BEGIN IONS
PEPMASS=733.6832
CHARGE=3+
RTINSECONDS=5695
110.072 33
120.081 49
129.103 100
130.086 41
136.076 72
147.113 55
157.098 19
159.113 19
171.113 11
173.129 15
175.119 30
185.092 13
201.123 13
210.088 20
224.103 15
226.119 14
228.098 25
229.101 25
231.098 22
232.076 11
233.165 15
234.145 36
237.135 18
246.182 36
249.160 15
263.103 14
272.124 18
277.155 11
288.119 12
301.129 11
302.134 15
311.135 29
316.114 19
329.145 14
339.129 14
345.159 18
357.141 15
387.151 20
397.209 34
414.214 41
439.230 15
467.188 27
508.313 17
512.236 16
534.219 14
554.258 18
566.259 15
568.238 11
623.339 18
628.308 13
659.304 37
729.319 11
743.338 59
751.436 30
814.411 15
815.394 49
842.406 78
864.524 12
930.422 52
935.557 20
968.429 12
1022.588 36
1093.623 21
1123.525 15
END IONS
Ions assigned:
110.072 → Imm-H
120.081 → Imm-F
129.103 → y1-H2O+
130.086 → y1-NH3+
136.076 → Imm-Y
147.113 → y1+
157.098 → int GV
185.092 → int PS
234.145 → y2+
237.135 → int HV
249.160 → a2+
263.103 → int FD
272.124 → int VDG
277.155 → b2+
301.129 → int YH
302.134 → int SVD
329.145 → int PSGS
397.209 → y3+
414.214 → b3+
467.188 → int HVDD
512.236 → y4+
628.308 → b5+
659.304 → y5+
743.338 → b6+
814.411 → a7+
815.394 → y7+
842.406 → b7+
930.422 → y8+
Assignment: IYHVDDVPSGSVDGVFDYSK
Chance of being right: 0.99
Mods: none
Molecular formula: C99H143N23O34
Error: +5.0 ppm
Cleavages seen: 12 of 19
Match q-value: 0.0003
Measured neutral mass: 2198.028 Da
Residues whose order the peaks leave open: I1-Y2, V4-D5, P8-V12, G14-V15

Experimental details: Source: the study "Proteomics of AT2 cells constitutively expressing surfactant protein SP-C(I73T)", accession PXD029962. Sample from Mus musculus. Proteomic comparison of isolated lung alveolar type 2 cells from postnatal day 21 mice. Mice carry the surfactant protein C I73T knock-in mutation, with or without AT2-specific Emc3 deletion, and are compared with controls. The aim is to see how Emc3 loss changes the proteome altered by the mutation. Recorded for this sample: strain: C57BL/6J; material: isolated lung alveolar type 2 cells; genotype: Sftpc I73T knock-in (I73T/CreERT). Proteins were proteolysed with trypsin. Instrument = Q Exactive HF; fragmentation = HCD.